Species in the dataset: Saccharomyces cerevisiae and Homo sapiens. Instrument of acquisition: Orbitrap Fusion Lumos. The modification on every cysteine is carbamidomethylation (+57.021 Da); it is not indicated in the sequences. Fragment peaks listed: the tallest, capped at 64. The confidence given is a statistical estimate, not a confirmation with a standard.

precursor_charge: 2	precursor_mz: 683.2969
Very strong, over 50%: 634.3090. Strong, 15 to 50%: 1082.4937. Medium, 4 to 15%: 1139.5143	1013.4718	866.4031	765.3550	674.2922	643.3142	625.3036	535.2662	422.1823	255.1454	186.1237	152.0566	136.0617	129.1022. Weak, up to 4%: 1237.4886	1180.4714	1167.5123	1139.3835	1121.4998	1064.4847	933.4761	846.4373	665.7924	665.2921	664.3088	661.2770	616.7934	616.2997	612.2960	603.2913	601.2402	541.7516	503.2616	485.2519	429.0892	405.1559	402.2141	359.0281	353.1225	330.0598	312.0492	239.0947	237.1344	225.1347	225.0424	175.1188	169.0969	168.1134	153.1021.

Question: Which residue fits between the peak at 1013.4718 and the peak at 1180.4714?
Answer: A residue mass of 166.9984, that of serine (S) with phosphorylation, matches the observed gap of 166.9996.

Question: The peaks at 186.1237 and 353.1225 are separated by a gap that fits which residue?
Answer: Delta = 166.9988; match: serine (S) with phosphorylation (residue mass 166.9984).

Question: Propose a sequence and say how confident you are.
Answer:
1) KGS(ph)FTTELSCR | firm, 99%

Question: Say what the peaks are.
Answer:
mz,ion
168.1134,b2-H2O
169.0969,b2-NH3
175.1188,y1
186.1237,b2
255.1454,b3-H3PO4
353.1225,b3
402.2141,b4-H3PO4
405.1559,y3-NH3
422.1823,y3
503.2616,b5-H3PO4
535.2662,y4
541.7516,y9-H3PO4^2+
601.2402,b5
634.3090,precursor-H3PO4^2+
664.3088,y5
674.2922,precursor-H2O^2+
765.3550,y6
846.4373,b8-H3PO4
866.4031,y7
933.4761,b9-H3PO4
1013.4718,y8
1082.4937,y9-H3PO4
1139.5143,y10-H3PO4
1180.4714,y9
1237.4886,y10

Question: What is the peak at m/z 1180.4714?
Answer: m/z 1180.4714 is assigned as y9, that is, the last 9 residues (SFTTELSCR), charge 1+.

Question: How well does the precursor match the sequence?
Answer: Theory gives m/z 683.2971; the error is then -0.2 ppm.